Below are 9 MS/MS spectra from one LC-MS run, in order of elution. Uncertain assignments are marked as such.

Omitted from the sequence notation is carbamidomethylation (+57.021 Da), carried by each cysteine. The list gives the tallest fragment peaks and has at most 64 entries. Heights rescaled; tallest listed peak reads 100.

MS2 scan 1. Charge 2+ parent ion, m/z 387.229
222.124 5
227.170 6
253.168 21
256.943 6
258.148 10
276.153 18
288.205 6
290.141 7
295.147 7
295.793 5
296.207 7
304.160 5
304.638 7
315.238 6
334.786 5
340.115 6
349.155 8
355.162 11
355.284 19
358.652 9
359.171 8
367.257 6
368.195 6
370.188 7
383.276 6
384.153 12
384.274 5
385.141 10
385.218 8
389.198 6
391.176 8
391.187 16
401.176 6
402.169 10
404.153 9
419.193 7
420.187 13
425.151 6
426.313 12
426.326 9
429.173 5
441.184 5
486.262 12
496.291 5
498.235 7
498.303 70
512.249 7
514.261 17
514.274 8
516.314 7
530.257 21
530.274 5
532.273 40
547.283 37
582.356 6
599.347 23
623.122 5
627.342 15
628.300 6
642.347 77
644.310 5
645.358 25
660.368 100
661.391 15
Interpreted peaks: nothing assigned
ID: unassigned

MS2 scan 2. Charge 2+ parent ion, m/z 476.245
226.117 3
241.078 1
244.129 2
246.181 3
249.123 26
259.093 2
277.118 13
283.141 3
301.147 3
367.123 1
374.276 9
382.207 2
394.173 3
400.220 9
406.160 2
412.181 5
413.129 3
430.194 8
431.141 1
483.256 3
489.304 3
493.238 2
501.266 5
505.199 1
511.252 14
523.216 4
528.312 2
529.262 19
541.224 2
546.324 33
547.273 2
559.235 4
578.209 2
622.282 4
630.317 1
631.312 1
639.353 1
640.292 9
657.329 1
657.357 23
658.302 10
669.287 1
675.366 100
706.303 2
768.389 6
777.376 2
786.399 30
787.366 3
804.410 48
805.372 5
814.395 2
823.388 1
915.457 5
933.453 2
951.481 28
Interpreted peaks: nothing assigned
ID: no peptide assigned

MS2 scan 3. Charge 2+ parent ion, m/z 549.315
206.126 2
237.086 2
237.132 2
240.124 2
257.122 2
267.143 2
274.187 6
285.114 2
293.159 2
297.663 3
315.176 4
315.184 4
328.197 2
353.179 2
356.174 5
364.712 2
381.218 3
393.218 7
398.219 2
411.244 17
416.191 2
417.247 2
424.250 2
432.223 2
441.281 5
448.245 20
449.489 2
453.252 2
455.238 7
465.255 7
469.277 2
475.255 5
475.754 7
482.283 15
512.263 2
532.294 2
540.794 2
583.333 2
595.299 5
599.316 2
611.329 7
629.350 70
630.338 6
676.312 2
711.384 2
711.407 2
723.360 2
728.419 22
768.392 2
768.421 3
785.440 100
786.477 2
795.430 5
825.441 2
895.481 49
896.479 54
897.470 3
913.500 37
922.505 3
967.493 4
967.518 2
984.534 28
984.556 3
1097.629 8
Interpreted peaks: nothing assigned
ID: unknown

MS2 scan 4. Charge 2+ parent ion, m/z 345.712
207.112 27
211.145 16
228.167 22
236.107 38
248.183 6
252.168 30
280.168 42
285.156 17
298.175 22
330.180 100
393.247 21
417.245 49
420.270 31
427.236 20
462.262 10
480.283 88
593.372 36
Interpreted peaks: nothing assigned
ID: not identified

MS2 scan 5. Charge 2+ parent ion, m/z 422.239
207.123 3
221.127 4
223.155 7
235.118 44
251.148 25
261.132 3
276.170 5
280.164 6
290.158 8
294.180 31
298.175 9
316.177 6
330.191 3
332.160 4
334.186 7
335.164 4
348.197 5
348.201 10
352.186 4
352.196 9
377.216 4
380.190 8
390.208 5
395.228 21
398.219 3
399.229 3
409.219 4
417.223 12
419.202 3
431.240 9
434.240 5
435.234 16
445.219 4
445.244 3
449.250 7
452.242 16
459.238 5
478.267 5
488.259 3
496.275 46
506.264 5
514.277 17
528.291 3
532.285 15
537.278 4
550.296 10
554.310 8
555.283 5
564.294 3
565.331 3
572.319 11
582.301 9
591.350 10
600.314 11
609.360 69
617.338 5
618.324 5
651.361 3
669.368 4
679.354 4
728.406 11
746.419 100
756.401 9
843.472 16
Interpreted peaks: nothing assigned
ID: unidentified

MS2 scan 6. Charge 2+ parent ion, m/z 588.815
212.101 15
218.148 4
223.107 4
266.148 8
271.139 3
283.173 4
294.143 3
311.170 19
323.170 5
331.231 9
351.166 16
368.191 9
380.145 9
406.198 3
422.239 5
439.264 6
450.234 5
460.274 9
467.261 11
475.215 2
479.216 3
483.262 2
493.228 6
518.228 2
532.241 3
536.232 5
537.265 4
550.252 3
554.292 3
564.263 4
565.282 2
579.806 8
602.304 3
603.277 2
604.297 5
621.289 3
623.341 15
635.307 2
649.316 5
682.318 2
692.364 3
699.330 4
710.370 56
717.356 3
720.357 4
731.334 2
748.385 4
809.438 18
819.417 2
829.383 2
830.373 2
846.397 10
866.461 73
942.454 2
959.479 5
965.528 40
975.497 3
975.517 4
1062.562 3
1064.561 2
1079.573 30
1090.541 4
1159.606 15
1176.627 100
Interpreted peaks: nothing assigned
ID: no peptide assigned

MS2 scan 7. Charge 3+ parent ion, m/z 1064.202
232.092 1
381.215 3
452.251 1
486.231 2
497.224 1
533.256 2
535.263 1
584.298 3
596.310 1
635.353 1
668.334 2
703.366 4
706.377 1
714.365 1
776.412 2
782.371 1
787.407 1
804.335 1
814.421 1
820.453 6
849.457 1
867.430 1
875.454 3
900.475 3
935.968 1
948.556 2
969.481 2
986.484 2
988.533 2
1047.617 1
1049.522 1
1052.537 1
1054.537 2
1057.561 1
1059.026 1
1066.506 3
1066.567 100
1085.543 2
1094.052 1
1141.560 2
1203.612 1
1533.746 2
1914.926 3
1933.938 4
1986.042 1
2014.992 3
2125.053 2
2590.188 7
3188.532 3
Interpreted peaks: nothing assigned
ID: unidentified

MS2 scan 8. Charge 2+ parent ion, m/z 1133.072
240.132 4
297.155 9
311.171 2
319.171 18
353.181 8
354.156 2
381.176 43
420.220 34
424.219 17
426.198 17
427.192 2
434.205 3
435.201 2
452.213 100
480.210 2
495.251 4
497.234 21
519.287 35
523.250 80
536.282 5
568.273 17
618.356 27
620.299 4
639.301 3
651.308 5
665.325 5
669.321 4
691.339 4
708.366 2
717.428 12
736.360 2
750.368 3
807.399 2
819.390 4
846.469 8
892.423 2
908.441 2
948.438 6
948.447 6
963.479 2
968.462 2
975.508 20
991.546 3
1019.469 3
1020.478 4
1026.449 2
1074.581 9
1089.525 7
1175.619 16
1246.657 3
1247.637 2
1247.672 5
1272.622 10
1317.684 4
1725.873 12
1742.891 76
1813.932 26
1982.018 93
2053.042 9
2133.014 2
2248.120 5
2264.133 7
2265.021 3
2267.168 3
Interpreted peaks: nothing assigned
ID: none found

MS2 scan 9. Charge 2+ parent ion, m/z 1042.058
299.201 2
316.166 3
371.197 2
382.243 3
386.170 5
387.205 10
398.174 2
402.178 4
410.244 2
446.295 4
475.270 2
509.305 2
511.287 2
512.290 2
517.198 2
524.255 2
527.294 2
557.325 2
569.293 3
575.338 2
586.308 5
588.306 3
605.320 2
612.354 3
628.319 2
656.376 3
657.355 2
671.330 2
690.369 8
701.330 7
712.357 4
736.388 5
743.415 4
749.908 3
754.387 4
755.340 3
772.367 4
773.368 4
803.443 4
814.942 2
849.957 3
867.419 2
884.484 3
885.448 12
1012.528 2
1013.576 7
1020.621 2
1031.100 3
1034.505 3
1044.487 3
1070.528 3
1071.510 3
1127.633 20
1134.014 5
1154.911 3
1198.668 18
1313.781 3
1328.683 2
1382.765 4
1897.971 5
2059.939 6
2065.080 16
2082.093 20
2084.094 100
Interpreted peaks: nothing assigned
ID: no confident match
Several fragments fit a peptide of similar m/z: ALMAAQNAIANPLLDEVSLK, charge 2, m/z 1041.57; its peaks: b3+ at 316.166, b4+ at 387.205, y4+ at 446.295, y5+ at 575.338, y6+ at 690.369, y10+ at 1127.633, y11+ at 1198.668

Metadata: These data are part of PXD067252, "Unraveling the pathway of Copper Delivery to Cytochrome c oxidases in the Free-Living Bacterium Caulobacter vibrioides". Organism of origin: Caulobacter vibrioides NA1000. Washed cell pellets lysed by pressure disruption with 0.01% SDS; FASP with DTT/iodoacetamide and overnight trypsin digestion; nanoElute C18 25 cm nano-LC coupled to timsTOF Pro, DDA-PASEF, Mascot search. The sample: strain: NA1000; material: whole cells. The digestion used trypsin. Run on timsTOF Pro.